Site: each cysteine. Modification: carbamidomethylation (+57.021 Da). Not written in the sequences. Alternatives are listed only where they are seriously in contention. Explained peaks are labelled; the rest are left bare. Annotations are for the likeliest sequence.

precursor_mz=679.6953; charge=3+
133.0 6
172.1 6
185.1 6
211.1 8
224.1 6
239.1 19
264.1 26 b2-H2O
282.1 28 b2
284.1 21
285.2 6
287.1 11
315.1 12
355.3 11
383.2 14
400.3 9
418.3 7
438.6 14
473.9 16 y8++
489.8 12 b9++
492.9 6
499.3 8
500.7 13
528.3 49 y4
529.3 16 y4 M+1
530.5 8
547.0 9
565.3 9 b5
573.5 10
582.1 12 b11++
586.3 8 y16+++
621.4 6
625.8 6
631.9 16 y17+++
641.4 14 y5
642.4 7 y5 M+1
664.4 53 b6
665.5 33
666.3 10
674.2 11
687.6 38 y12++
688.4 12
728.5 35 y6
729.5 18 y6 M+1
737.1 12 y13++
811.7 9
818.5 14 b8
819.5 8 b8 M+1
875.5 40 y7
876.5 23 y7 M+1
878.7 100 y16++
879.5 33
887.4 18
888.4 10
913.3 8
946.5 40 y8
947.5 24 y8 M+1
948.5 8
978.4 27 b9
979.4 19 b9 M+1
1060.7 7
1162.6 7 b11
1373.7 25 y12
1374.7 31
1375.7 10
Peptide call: (carb)-THPSVVPGCIAFSLPQRK
Confidence in the match: leaning
Also possible: none
Measured neutral mass: 2036.064 Da

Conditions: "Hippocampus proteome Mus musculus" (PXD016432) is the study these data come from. Taxon: Mus musculus. Enzyme: trypsin. The instrument was Orbitrap Fusion ETD, and the fragmentation method was HCD. The fragment scans are low resolution (about ±0.5 m/z).